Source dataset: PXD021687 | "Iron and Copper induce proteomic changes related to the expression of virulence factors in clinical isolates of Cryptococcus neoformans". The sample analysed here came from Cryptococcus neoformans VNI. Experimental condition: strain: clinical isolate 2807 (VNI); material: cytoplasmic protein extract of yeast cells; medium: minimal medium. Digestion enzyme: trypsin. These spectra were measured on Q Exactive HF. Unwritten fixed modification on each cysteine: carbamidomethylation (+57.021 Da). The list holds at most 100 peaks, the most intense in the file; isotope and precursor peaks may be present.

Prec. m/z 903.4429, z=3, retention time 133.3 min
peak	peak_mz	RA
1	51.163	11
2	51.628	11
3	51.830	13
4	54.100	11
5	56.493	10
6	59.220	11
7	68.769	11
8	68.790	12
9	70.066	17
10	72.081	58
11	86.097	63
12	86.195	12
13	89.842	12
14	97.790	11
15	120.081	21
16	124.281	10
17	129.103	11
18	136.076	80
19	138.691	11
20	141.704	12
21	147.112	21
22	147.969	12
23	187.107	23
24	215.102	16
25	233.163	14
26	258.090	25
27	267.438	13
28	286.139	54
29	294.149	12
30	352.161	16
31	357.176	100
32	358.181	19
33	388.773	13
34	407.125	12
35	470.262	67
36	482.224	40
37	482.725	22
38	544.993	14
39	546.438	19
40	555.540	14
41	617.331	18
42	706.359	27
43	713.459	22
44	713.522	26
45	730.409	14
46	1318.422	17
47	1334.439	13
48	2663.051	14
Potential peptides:
  DVAAIFIEPVQGEGGYVPCPPAFM[Oxidation]K: 0.90
Molecular formula: C124H186N28O36S2; Calculated monoisotopic mass: 2707.3026 Da; Precursor error: +1.6 ppm; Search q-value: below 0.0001
Marked peaks: 70.066 imm. P, 72.081 imm. V, 86.097 imm. L/I, 120.081 imm. F, 129.103 y1-H2O, 136.076 imm. Y, 147.112 y1, 187.107 a2, 215.102 b2, 258.090 internal PC, 286.139 b3, 294.149 y2, 357.176 b4, 358.181 b4 M+1, 470.262 b5, 482.224 y8(2+), 482.725 y8(2+) M+1, 617.331 b6, 706.359 y6, 730.409 b7